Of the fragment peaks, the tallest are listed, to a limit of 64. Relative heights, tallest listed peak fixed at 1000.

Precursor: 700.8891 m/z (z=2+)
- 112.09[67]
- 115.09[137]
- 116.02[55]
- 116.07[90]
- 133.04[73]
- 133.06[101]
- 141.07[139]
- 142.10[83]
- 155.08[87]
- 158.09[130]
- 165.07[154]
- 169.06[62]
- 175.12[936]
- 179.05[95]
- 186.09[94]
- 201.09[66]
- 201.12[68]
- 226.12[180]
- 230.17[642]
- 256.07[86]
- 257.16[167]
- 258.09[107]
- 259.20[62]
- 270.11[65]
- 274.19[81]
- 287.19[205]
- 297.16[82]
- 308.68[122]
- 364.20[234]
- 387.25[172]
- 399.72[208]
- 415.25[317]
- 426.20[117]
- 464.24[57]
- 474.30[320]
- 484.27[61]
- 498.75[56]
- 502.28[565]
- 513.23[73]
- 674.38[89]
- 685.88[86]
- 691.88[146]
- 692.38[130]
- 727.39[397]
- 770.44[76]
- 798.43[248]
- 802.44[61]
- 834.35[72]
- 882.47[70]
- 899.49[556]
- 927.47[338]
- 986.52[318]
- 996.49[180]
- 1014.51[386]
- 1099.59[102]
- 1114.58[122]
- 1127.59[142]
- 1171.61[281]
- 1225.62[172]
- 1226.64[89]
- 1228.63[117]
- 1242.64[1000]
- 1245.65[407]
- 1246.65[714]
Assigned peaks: imm. R-NH3 at 112.09, y1-NH3 at 158.09, y1 at 175.12, internal AE at 201.09, internal SL at 201.12, internal PQ at 226.12, tag ion at 230.17, y2-NH3 at 257.16, a1 at 259.20, y2 at 274.19, b1 at 287.19, internal PQA at 297.16, a2 at 387.25, b2 at 415.25, internal PQAE at 426.20, y4 at 474.30, b3-H2O at 484.27, b3 at 502.28, internal PQAES at 513.23, y6 at 674.38, p-H2O²⁺ at 691.88, p-NH3²⁺ at 692.38, b5 at 727.39, a6 at 770.44, b6 at 798.43, y7 at 802.44, y8-NH3 at 882.47, y8 at 899.49, b7 at 927.47, y9 at 986.52, b8-H2O at 996.49, b8 at 1014.51, a9 at 1099.59, y10 at 1114.58, b9 at 1127.59
Peptide: (tmt)-GQSPQAESLVR
Est. probability: 0.99
Modified residues: a TMT 6/10/11-plex tag on the N-terminus
Molecular formula: C56[13C]4H102N17[15N]O20
Precursor error: +1.0 ppm
Share of listed intensity explained: 60%
Source protein: Vinculin (Vinc, O46037)
Position in protein: 343-353
Stretches of unproven order: none

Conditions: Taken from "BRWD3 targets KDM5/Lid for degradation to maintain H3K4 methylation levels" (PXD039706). Source species: Drosophila melanogaster. Sample conditions: material: embryos; time: 18-24 h after egg laying; extract: anti-HA immunoprecipitation; mixed conditions: BRWD3-HA IP and Oregon-R control IP, 3 replicates each. The protease used was trypsin. Acquired on Orbitrap Fusion with HCD.